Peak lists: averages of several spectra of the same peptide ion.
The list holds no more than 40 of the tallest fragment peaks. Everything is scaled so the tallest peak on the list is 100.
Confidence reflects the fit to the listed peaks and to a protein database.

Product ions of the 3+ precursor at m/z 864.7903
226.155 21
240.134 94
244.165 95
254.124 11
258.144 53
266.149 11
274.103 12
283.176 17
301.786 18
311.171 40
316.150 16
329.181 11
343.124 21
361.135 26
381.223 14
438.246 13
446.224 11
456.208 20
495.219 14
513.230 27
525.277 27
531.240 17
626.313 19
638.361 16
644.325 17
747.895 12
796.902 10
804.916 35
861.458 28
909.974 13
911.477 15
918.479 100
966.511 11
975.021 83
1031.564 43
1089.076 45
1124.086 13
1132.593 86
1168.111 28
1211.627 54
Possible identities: {"GLSASDLINLNADRLQC(+57.02)LLSGHPK": "confident"}
Calculated monoisotopic mass: 2591.3490 Da; Intensity explained: 88%; Cleavages seen: 16 of 23
Ion assignments:
918.479,y16(2+)
244.165,y2
240.134,b3-18
1132.593,y20(2+)
975.021,y17(2+)
1211.627,y22(2+)
258.144,b3
1089.076,y19(2+)
1031.564,y18(2+)
311.171,b4-18
804.916,y14(2+)
1168.111,y21(2+)
861.458,y15(2+)
513.230,b6-18
525.277,y5
361.135,int. SASD
226.155,y2-18
626.313,b7-18
644.325,b7
531.240,b6
638.361,y6
316.150,int. SDL
911.477,y8
381.223,y3
438.246,y4
909.974,y16-17(2+)
1124.086,y20-17(2+)
274.103,int. ASD
747.895,y13(2+)
329.181,b4

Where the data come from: The biological source of the sample is Escherichia coli. Fragment ions were generated by HCD.